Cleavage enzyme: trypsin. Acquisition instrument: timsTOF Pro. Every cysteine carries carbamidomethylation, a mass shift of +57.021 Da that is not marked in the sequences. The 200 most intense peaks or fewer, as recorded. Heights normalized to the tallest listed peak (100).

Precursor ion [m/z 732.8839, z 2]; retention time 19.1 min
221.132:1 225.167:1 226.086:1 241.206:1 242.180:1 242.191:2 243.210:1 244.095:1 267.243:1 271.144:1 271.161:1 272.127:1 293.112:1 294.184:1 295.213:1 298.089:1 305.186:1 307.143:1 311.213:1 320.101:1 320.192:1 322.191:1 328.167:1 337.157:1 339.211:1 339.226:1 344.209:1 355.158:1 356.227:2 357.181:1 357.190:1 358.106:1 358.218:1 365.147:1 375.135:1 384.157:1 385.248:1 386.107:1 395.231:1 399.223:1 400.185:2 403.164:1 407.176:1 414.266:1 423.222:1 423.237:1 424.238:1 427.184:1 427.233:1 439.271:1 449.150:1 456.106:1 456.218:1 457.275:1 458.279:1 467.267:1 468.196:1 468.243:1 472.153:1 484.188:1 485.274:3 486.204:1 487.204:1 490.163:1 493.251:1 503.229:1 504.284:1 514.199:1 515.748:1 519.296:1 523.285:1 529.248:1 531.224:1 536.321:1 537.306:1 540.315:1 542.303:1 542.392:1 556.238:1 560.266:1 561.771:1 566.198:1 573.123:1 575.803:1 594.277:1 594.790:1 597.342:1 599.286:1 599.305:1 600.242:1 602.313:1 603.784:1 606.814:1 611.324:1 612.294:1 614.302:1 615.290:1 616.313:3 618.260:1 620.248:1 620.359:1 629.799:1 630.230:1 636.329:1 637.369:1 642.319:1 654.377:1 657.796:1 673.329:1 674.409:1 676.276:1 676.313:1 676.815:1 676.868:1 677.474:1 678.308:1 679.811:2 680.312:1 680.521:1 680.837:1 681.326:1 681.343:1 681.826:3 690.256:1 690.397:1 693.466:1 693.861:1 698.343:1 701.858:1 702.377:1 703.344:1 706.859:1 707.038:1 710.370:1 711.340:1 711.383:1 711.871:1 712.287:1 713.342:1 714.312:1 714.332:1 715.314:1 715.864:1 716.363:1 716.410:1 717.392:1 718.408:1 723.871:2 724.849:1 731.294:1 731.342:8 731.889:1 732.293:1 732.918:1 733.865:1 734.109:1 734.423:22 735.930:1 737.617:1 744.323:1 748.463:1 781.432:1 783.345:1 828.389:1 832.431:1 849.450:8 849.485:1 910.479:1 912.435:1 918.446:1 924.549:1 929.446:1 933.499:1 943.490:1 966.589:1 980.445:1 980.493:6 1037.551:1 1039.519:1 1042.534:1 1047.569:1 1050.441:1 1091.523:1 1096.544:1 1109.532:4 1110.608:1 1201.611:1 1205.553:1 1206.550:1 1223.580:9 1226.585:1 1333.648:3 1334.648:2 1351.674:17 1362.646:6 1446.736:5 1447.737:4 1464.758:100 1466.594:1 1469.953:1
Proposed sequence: IKNEMDPTLTFR - 99%
Modifications: none | Calculated monoisotopic mass: 1463.7442 Da | Intensity explained: 63% | Bond coverage: 9 of 11 | Neutral mass: 1463.753 Da | Order taken from the database: D6-P7, F11-R12
Assigned peaks:
b2 242.191
y2 322.191
b3 356.227
internal-NEM 375.135
y3 423.237
y3 isotope 424.238
b8-H2O++ 456.218
b4-H2O 467.267
b4-NH3 468.243
b4 485.274
internal-NEMD 490.163
internal-KNEM 503.229
y4-NH3 519.296
y4 536.321
b5-NH3 599.286
y10-NH3++ 603.784
y10++ 612.294
b5 616.313
y5 637.369
b6-NH3 714.312
b6-NH3 isotope 715.314
y6-H2O 716.410
y6-NH3 717.392
precursor-H2O++ 723.871
b7 828.389
y7-NH3 832.431
y7 849.450
b8 929.446
y8 980.493
b9 1042.534
y9-H2O 1091.523
y9 1109.532
y10 1223.580
y11 1351.674
precursor 1464.758